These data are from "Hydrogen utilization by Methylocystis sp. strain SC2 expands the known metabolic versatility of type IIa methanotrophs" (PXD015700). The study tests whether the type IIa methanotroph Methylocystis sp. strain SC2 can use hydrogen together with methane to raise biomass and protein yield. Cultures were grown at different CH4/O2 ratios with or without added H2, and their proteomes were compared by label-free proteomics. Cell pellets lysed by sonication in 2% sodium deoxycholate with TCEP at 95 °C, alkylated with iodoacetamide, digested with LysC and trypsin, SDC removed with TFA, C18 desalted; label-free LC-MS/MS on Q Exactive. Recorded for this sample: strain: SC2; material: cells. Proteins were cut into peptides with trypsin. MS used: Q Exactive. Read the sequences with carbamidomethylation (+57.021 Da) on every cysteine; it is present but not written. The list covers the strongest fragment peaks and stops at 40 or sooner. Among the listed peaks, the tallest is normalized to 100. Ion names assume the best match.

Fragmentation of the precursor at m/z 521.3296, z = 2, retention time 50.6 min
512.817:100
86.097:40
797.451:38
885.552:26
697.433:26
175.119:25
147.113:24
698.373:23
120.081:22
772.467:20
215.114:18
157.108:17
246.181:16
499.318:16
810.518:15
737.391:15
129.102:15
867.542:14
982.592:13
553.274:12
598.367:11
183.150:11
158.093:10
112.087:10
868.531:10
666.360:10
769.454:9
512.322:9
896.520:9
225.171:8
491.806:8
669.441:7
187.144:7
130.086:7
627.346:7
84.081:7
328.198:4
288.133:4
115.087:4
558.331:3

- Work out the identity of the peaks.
  175.119 [y1 +R], 558.331 [y5], 772.467 [y7 +TL], 885.552 [y8 +I], 598.367 [b5], 697.433 [b6 +V], 810.518 [b7 +I], 867.542 [b8 +G], 157.108 [y1-18], 158.093 [y1-17], 215.114 [y2-17], 328.198 [y3-17], 868.531 [y8-17], 669.441 [a6], 512.322 [prec-18^2+], 512.817 [prec-17^2+], 86.097 [imm L/I], 112.087 [imm R-17]

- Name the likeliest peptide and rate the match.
  - RITLNVIGR (prob. 99%)

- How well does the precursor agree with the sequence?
  That is an error of -0.8 ppm, since the calculated m/z is 521.3300.

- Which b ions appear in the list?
  b5, b6, b7 and b8.

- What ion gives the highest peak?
  For m/z 512.817, the assignment is prec-17^2+: the whole peptide after loss of ammonia.

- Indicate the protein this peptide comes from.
  Methanobactin (mbnA, A0ABX6EI62, Methylocystis rosea), residues 263 to 271.